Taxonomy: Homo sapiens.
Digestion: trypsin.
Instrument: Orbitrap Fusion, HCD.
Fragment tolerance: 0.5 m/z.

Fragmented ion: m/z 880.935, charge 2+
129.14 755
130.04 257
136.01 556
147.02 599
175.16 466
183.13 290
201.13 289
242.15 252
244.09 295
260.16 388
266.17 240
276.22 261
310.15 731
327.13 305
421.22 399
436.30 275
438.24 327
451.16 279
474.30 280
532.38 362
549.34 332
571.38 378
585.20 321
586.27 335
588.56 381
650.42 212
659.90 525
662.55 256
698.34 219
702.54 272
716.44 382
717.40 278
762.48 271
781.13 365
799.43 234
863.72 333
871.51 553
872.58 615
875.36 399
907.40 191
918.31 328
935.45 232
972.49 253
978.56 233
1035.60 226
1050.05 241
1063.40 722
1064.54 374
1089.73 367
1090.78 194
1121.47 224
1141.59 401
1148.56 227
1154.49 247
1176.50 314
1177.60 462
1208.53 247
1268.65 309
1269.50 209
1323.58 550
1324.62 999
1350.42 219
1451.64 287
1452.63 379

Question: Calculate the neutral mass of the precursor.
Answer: Using (m/z − 1.00728) × 2, the mass is 1759.855 Da.

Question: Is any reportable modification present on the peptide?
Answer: Negative.

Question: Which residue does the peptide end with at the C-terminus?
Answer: K, lysine.

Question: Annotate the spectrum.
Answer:
- y1-H2O, 129.14
- imm(Y), 136.01
- y1, 147.02
- y2, 310.15
- y3, 438.24
- b9^2+, 532.38
- y4, 585.20
- b11^2+, 662.55
- y5, 698.34
- a8, 907.40
- b8-NH3, 918.31
- b8, 935.45
- b9, 1063.40
- b9 isotope, 1064.54
- a10, 1148.56
- b10, 1176.50
- b11, 1323.58
- b12, 1451.64

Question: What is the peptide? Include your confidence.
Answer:
  SQTRDEFAQLFQYK (prob. 99%)

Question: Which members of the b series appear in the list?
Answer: b8, b9, b10, b11 and b12.

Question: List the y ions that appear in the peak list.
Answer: y1, y2, y3, y4 and y5.

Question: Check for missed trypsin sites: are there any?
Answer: 1 found, after R4.

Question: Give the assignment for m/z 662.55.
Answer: m/z 662.55: b11^2+, the first 11 residues (SQTRDEFAQLF), charge 2+.